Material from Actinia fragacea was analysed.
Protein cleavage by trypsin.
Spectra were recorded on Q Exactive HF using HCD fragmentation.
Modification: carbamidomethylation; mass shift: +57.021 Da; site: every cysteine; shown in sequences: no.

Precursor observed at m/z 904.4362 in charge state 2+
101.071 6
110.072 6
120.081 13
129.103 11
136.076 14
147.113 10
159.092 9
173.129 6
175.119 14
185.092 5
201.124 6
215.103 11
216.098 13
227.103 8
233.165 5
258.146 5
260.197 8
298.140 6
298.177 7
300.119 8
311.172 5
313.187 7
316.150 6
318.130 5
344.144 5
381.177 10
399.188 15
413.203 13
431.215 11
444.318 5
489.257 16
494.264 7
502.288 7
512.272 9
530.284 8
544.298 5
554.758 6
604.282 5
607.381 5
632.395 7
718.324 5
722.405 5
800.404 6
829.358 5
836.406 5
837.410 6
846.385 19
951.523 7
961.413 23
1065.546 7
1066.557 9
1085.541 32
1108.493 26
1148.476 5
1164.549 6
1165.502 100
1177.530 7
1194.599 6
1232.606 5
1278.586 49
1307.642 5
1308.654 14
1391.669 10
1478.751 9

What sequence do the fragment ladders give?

The precursor at m/z 904.4362, charge 2+, has a neutral mass of 1806.858 Da.

In the y series, reading runs from the C-terminus and begins at water plus a proton (19.018):
y1 175.119: +156.101 = R
y3 489.257: +314.138 = a gap that may be Q + W (this step gives no order)
y4 604.282: +115.025 = D
y5 718.324: +114.042 = N
y6 846.385: +128.061 = Q
y7 961.413: +115.028 = D
y9 1165.502: +204.089 = a gap that may be F + G (this step gives no order)
y10 1278.586: +113.084 = L/I
y11 1391.669: +113.083 = L/I
Spacing between the final y ion and MH+: 416.20 = an unread stretch

Here is the b series, read from the N-terminus and starting from a proton (1.007):
b2 215.103: +214.096 = a gap that may be D + V (this step gives no order)
b3 316.150: +101.047 = T
b5 530.284: +214.134 = a gap that may be L/I + T (this step gives no order)

Joining the ladders at b 316.150 and y 1391.669: 101.05 = T

So far the sequence reads {214.096}TTLL{204.089}DQND{314.138}R, with masses in place of the unread parts. L stands for leucine or isoleucine, which have the same mass.

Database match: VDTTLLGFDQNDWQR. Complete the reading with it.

VD weighs 214.095, for the gap of 214.096.
GF weighs 204.090, for the gap of 204.089.
WQ weighs 314.138, for the gap of 314.138.
The peptide's calculated mass is 1806.854 Da.

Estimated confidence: very strong, 99%
Peak annotations: y1 175.119 | y3 489.257 | y4 604.282 | y5 718.324 | y6 846.385 | y7 961.413 | y9 1165.502 | y10 1278.586 | y11 1391.669 | b2 215.103 | b3 316.150 | b5 530.284 | y6-NH3 829.358 | y9-NH3 1148.476 | b3-H2O 298.140 | b4-H2O 399.188 | b5-H2O 512.272 | a5 502.288 | int DTT-H2O 300.119 | int DTT 318.130 | int DTTL 431.215 | immonium Q 101.071 | immonium F 120.081 | immonium W 159.092
Another precursor seems to contribute: GASLGLNQDDIDYAILK/2 at m/z 903.47, with y1 147.113 | b3 216.098 | y2 260.197 | y4 444.318 | y5 607.381 | y6 722.405 | y9 1065.546 | y11 1307.642